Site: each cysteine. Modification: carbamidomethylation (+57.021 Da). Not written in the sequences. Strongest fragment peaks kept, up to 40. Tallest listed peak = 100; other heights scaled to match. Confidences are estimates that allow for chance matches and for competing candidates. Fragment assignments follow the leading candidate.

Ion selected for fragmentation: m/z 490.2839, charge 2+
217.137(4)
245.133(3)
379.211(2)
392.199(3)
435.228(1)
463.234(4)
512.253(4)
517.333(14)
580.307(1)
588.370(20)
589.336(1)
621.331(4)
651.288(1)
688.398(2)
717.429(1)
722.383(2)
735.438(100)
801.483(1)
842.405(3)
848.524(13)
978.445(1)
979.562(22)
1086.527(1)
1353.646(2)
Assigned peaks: 517.333 is y4, 588.370 is y5 +A, 735.438 is y6 +F, 848.524 is y7 +I, 245.133 is b2 +MI, 392.199 is b3 +F, 463.234 is b4 +A, 217.137 is a2, 979.562 is precursor
Call: MIFAGIK(lac)K
Match confidence: moderate, 70%
Not ruled out: another sequence or form [very weak, 30%]
Observed mass: 978.553 Da

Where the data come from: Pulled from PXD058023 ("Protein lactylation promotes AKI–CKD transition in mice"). The sample was taken from Mus musculus. The sample: material: kidney. The proteins underwent trypsin digestion. Mass spectrometer: timsTOF Pro. Charge deconvolution was applied to those fragments whose charge was readable.